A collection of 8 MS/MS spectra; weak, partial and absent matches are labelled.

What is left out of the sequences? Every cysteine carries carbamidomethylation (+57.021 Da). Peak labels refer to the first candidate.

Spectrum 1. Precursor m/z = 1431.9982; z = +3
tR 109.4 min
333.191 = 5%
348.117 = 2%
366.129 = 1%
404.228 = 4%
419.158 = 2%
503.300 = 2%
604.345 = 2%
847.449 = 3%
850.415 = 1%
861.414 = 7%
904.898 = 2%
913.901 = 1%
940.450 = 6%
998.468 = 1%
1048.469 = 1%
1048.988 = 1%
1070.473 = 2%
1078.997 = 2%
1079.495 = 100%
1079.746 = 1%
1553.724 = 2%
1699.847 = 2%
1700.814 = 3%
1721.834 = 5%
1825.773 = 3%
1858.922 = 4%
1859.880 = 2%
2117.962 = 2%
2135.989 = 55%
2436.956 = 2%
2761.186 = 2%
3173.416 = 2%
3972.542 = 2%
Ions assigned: -
Rank 1: no confident match

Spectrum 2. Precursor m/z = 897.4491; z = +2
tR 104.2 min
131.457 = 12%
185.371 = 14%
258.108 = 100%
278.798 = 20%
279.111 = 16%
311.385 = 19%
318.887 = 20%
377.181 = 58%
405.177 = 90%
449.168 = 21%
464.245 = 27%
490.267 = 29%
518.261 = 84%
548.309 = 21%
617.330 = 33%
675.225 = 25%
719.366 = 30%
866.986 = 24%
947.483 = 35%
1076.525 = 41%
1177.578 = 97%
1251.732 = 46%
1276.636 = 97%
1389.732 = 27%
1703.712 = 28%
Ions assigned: -
Rank 1: no peptide assigned

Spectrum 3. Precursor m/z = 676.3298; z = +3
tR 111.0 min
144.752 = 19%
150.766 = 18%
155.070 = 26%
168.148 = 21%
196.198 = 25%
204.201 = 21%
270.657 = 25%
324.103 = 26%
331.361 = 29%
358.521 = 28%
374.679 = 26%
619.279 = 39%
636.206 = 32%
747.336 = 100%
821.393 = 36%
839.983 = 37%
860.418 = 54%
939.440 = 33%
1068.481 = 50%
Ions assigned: {"y9": 939.440, "y10 +E": 1068.481, "b5": 619.279, "b6 +Q": 747.336, "b7 +L": 860.418}
Rank 1: (fo)-RDYGVQLVEEGADTFTAK
Chance of being right: 0.35

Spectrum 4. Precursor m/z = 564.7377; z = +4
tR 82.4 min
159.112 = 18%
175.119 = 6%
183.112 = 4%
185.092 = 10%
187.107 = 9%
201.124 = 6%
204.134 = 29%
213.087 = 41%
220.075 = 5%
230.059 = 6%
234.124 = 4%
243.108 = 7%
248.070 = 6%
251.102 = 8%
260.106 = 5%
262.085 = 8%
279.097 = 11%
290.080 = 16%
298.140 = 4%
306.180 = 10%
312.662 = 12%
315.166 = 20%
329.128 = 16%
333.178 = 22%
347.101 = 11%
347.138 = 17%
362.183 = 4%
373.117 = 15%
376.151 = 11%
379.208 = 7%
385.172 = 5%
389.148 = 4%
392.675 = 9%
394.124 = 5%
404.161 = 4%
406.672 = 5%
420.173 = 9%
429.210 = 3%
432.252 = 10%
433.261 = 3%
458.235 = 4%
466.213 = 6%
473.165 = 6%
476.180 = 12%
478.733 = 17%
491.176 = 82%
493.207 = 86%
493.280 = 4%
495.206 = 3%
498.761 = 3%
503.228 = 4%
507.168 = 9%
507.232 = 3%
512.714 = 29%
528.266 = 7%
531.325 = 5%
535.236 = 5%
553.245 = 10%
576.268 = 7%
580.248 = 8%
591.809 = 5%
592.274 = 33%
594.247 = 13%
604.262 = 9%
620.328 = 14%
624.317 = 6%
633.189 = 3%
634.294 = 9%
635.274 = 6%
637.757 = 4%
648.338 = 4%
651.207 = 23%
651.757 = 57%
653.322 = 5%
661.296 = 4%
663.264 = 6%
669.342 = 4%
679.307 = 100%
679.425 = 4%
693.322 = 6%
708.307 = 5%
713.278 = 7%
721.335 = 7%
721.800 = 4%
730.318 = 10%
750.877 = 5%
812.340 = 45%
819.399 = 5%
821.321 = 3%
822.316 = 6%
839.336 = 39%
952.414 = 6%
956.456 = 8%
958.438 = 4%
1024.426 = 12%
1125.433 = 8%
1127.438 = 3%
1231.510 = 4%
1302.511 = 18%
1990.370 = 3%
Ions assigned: {"y2 +GK": 204.134, "y5 +IDC": 592.274, "y7 +SC": 839.336, "y7²⁺": 420.173, "y8 +L": 952.414, "b10": 1302.511, "b10²⁺": 651.757, "b11²⁺ +L": 708.307, "y2-NH3": 187.107, "y3-NH3": 347.138, "y7-H2O": 821.321, "y7-NH3": 822.316}
Rank 1: HVSVCRNCECLSCIDCGK picked at isotope +2
Chance of being right: 0.55
Lower-ranked matches: HVSVCRNCECLCSIDCGK picked at isotope +2, probability 0.30
The order of two neighbouring residues is in doubt.

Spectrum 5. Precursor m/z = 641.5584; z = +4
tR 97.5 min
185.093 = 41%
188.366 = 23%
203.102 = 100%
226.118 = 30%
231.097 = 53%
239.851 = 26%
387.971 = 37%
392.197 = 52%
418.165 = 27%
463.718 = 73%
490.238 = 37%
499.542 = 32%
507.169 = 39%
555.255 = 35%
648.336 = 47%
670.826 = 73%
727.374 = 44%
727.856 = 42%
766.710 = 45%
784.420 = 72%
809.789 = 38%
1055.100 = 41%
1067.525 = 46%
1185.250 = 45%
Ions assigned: {"y3 +MNK": 392.197, "y4 +Y": 555.255, "y11²⁺": 670.826, "y12²⁺ +I": 727.374, "b2 +TE": 231.097, "b4 +M(ox)E": 507.169, "a2": 203.102}
Rank 1: TEM(ox)ENEFVLIKKDVDEAYMNK picked at isotope +1
Chance of being right: 0.85

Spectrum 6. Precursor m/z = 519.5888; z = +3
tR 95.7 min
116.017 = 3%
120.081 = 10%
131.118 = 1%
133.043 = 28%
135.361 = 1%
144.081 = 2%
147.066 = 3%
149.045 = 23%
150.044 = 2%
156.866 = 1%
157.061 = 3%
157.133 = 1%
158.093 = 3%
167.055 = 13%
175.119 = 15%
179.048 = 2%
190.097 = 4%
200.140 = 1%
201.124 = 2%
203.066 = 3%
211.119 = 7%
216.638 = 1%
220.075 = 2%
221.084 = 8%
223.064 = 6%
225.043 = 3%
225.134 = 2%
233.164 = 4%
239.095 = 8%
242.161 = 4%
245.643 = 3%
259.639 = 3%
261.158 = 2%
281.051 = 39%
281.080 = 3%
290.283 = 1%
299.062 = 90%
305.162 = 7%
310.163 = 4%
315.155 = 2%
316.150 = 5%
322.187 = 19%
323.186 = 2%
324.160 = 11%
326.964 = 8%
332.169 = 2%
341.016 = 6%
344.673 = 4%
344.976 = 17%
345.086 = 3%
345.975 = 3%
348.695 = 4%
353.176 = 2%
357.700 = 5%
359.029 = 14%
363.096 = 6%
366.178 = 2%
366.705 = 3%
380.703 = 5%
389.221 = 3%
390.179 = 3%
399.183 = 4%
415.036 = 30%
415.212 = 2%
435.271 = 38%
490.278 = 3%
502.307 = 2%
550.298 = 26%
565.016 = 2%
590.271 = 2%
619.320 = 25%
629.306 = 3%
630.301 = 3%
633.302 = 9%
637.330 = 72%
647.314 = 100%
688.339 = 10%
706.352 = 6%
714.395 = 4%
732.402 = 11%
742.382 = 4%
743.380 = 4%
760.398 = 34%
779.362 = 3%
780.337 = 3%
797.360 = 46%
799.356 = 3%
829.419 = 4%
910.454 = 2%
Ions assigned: {"y1 +R": 175.119, "y2 +F": 322.187, "y3 +L": 435.271, "y4 +D": 550.298, "y5 +S": 637.330, "y6 +C": 797.360, "y6²⁺": 399.183, "b2 +AR(me)": 242.161, "b4²⁺ +FE": 259.639, "b5 +E": 647.314, "b5²⁺": 324.160, "b6 +L": 760.398, "b6²⁺": 380.703, "y1-NH3": 158.093, "y2-NH3": 305.162, "y5-H2O": 619.320, "y5-H2O²⁺": 310.163, "y6-NH3": 780.337, "y6-H2O²⁺": 390.179, "b2-NH3": 225.134, "b5-H2O": 629.306, "b5-H2O²⁺": 315.155, "b6-H2O": 742.382, "a6": 732.402, "SD internal": 203.066, "LF-CO internal": 233.164, "LF internal": 261.158, "SDL internal": 316.150, "CSD-H2O internal": 345.086, "CSD internal": 363.096, "Imm-F": 120.081, "Imm-C(cam)": 133.043}
Rank 1: AR(me)FEELCSDLFR
Chance of being right: 0.80
Lower-ranked matches: ARFE(me)ELCSDLFR, probability 0.05
The doubt is over which residue is modified.

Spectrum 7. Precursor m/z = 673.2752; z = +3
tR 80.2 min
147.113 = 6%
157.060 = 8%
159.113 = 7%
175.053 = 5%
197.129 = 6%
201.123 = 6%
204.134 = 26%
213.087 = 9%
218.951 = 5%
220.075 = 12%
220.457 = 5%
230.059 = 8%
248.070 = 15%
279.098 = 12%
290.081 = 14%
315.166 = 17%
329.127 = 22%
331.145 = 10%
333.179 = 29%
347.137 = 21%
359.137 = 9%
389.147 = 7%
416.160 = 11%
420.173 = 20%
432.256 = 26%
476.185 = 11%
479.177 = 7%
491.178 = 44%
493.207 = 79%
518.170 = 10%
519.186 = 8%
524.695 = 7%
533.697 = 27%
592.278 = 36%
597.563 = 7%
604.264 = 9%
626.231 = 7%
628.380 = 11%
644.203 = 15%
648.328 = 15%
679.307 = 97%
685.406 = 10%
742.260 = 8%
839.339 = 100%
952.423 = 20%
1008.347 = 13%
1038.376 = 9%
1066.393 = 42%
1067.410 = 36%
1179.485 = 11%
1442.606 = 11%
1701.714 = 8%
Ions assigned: {"y1 +K": 147.113, "y2 +G": 204.134, "y5 +IDC": 592.278, "y7 +SC": 839.339, "y7²⁺": 420.173, "y8 +L": 952.423, "b3 +SVC": 347.137, "b8": 1066.393, "b8²⁺": 533.697, "b3-H2O": 329.127, "b8-H2O²⁺": 524.695, "a2": 159.113, "CID internal": 389.147}
Rank 1: SVCRNCECLSCIDCGK
Chance of being right: 0.75

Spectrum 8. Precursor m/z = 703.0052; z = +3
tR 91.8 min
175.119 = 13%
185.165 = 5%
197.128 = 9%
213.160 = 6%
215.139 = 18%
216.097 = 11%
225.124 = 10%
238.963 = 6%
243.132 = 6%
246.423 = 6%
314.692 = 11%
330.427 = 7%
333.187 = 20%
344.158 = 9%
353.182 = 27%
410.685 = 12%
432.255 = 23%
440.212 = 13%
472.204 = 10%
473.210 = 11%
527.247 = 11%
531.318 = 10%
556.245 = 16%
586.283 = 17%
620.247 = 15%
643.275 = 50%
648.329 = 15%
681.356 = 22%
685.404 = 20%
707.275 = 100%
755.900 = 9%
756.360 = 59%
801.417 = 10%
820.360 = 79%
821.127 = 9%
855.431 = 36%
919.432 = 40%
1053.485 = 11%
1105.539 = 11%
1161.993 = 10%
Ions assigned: {"y1 +R": 175.119, "y4 +D(-h2o)NS": 473.210, "y5 +M(ox)": 620.247, "y6 +S": 707.275, "y7 +L": 820.360, "y7²⁺": 410.685, "y8 +V": 919.432, "y10 +SV": 1105.539, "b2 +EL": 243.132, "b5 +QSQ": 586.283, "y5-CH4SO": 556.245, "y6-CH4SO": 643.275, "y7-CH4SO": 756.360, "y8-CH4SO": 855.431, "b2-H2O": 225.124, "b3-H2O": 353.182, "b4-H2O": 440.212, "b6-H2O": 681.356, "a2": 215.139, "VL-CO internal": 185.165, "VL internal": 213.160, "QS internal": 216.097, "QSQ internal": 344.158}
Rank 1: ELQSQISDTSVVLSM(ox)D(-h2o)NSR
Chance of being right: 0.70
Lower-ranked matches: ELQSQISDTSVVLSM(ox)DNS(-h2o)R, probability 0.20
The doubt is over which residue is modified.

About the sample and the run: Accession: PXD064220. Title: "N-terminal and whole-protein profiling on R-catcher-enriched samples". Species sampled: Homo sapiens. The protease used was trypsin. The spectra come from Q Exactive, and fragmentation was by HCD.